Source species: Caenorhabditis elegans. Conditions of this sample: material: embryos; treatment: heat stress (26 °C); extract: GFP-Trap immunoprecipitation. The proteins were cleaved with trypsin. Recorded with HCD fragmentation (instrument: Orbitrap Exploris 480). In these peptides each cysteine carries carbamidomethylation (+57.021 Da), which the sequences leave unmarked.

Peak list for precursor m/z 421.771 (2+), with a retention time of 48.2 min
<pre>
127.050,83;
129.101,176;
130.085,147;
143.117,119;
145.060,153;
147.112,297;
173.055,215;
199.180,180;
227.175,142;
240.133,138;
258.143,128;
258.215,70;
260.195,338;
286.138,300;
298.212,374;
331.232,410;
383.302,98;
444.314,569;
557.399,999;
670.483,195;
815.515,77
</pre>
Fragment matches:
* 147.11 = y1 +K
* 260.20 = y2 +L
* 331.23 = y3 +A
* 444.31 = y4 +L
* 557.40 = y5 +L
* 670.48 = y6 +L
* 173.06 = b2 +DG
* 286.14 = b3 +L
* 129.10 = y1-H2O
* 130.09 = y1-NH3
* 145.06 = a2
* 258.14 = a3
* 199.18 = int(LL-CO)
* 227.18 = int(LL)
* 298.21 = int(LLA)
Leading candidate: DGLLLALK, near certain
Modifications: none; Calculated mass: 841.5273 Da; Matched intensity: 89%; Protein's organism: Caenorhabditis elegans; Residues the ladder does not order: D1-G2